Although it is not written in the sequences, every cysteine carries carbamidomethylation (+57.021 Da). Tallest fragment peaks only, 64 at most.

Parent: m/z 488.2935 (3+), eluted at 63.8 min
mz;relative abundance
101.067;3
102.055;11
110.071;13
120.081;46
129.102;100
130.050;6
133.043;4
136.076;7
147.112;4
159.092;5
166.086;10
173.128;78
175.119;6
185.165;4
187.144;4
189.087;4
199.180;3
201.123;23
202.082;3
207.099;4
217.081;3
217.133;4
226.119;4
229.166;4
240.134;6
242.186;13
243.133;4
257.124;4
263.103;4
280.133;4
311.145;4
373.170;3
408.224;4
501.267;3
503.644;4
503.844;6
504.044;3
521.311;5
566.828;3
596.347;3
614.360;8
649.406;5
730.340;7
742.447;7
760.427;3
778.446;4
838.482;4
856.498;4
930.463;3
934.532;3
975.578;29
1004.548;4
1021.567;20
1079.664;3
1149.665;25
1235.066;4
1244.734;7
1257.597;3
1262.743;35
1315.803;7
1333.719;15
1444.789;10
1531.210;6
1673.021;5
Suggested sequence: TVIKSGVEKLKNF
How sure: firm, 99%
Formula: C67H115N17O19
Precursor mass error: +2.2 ppm
Matched intensity: 48%
From protein: Mucin-like protein 2 (Mucl2, P02815)
Residues: 122-134
Species: Mus musculus
Measured neutral mass: 1461.859 Da
Order taken from the database: T1-V2, G6-V7
Identified fragments: Imm-E (102.055) | Imm-F (120.081) | y1+ (166.086) | a2+ (173.128) | b2+ (201.123) | internal IK (242.186) | y2-NH3+ (263.103) | y2+ (280.133) | internal SGVE (373.170) | y3+ (408.224) | y4+ (521.311) | y10-NH3++ (566.828) | y5+ (649.406) | y6-H2O+ (760.427) | y6+ (778.446) | y8+ (934.532) | y9-NH3+ (1004.548) | y9+ (1021.567) | y10+ (1149.665) | y11-H2O+ (1244.734) | y11+ (1262.743)

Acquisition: Sample source (organism): Mus musculus. Digestion protocol: none (no protease). Data acquired on Q Exactive.